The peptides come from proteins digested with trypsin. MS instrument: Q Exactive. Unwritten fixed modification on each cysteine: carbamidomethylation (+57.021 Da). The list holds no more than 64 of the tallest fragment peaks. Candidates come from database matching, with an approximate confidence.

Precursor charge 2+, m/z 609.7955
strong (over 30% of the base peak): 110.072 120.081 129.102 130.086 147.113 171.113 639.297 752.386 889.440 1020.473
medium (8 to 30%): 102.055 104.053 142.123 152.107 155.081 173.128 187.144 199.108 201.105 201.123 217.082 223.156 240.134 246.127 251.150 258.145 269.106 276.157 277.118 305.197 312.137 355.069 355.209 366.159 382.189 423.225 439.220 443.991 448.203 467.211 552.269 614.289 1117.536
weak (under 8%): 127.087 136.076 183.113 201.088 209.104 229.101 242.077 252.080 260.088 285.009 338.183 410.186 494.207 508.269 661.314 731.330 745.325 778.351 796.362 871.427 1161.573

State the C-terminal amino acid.
Lysine (K).

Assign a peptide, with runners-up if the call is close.
TPMHLSEFEK
Assignment confidence: secure
Other contenders: none

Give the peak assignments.
Imm-E at 102.06, Imm-M at 104.05, Imm-H at 110.07, Imm-F at 120.08, y1-H2O at 129.10, y1-NH3 at 130.09, y1 at 147.11, a2 at 171.11, int(LS-CO) at 173.13, int(LS-H2O) at 183.11, b2 at 199.11, int(PM-CO) at 201.11, int(LS) at 201.12, int(SE) at 217.08, int(HL-CO) at 223.16, int(PM) at 229.10, int(HL) at 251.15, y2-H2O at 258.15, int(MH) at 269.11, y2 at 276.16, int(EF) at 277.12, b3-H2O at 312.14, int(HLS) at 338.18, int(PMH) at 366.16, int(MHL) at 382.19, y3 at 423.23, b4 at 467.21, y4 at 552.27, y5 at 639.30, y6 at 752.39, b7-H2O at 778.35, b7 at 796.36, y7-H2O at 871.43, y7 at 889.44, y8 at 1020.47, y9 at 1117.54